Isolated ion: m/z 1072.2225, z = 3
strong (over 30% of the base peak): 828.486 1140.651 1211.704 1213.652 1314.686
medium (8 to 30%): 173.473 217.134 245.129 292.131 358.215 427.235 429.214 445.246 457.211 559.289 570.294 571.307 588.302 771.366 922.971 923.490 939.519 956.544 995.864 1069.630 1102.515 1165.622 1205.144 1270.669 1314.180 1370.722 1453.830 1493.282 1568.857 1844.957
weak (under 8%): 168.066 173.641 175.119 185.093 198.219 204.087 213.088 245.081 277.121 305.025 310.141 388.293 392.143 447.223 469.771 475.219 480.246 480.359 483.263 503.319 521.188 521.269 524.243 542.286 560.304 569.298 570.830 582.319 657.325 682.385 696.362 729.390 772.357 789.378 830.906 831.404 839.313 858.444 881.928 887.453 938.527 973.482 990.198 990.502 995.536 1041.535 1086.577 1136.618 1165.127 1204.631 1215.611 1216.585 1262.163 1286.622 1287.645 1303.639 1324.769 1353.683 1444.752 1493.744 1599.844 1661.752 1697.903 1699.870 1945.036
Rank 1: ETPFLSNPGTNLVFEDEIAALQPEVDKLK
P(correct): 0.99
Lower-ranked matches: none found
Precursor mass error: +0.4 ppm
Intensity explained: 69%
Bond coverage: 18 of 28
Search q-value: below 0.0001
Precursor neutral mass: 3213.646 Da
Annotated peaks:
213.088 → b2-18
217.134 → internal-PF-28
245.129 → internal-PF
277.121 → internal-FE
310.141 → b3-18
358.215 → internal-PFL
388.293 → y3
392.143 → internal-FED
445.246 → internal-PFLS
447.223 → a4
457.211 → b4-18
469.771 → y8-18^2
475.219 → b4
503.319 → y4
521.188 → internal-FEDE
559.289 → internal-PFLSN
569.298 → internal-PEVDK
570.294 → b5-18
570.830 → y10^2
588.302 → b5
657.325 → b6-18
771.366 → b7-18
772.357 → b7-17
789.378 → b7
828.486 → y7
938.527 → y8-18
939.519 → y8-17
956.544 → y8
1069.630 → y9
1136.618 → y20^2
1140.651 → y10
1165.127 → y21^2
1165.622 → y21^2 13C
1204.631 → y22-18^2
1205.144 → y22-17^2
1211.704 → y11
1213.652 → y22^2
1262.163 → y23-17^2
1270.669 → y23^2
1314.180 → y24^2
1314.686 → y24^2 13C
1324.769 → y12
1353.683 → b13-17
1453.830 → y13
1568.857 → y14
1697.903 → y15
1844.957 → y16

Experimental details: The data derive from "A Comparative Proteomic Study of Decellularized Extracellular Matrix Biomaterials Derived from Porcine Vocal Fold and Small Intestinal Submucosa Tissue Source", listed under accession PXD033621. The sample is from Sus scrofa. Sample details: material: vocal fold; treatment: decellularized. Protease for the digest: trypsin. The instrument was Orbitrap Fusion.